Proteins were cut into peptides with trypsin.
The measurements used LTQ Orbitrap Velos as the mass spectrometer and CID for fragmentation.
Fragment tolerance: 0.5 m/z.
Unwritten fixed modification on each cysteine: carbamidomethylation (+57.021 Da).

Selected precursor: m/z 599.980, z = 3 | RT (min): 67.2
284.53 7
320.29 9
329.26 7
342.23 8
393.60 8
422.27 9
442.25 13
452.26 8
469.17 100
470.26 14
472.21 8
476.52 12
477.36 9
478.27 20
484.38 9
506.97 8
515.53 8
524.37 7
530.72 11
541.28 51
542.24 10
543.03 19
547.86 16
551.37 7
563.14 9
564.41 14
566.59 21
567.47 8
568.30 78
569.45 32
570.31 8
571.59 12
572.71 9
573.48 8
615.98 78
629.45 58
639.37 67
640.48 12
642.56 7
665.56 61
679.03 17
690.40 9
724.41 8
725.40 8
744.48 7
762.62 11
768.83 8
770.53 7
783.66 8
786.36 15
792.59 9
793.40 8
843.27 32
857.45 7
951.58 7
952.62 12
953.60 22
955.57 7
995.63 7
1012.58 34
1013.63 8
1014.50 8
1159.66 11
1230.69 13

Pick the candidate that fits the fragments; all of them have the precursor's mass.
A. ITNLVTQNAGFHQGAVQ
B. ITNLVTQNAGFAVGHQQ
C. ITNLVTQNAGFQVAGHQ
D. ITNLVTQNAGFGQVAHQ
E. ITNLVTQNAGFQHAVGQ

Best fit: B
Matched b and y ions: 17 for A, 22 for B, 18 for C, 18 for D and 17 for E.

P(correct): 99%
What each peak is: y4 = 469.17, y5 = 568.30, y5^2+ = 284.53, y6 = 639.37, y6^2+ = 320.29, y7 = 786.36, y7^2+ = 393.60, y8^2+ = 422.27, y12^2+ = 629.45, y13^2+ = 679.03, y15^2+ = 792.59, b3 = 329.26, b4 = 442.25, b5 = 541.28, b7 = 770.53, b9 = 955.57, b9^2+ = 478.27, b10 = 1012.58, b10^2+ = 506.97, b11 = 1159.66, b12 = 1230.69, b12^2+ = 615.98, b13^2+ = 665.56, b15^2+ = 762.62, y4-17 = 452.26, b5-17 = 524.37, y16^2+ or y8 = 843.27, y4 13C = 470.26, b5 13C = 542.24, y5 13C = 569.45, y6 13C = 640.48, b10 13C = 1013.63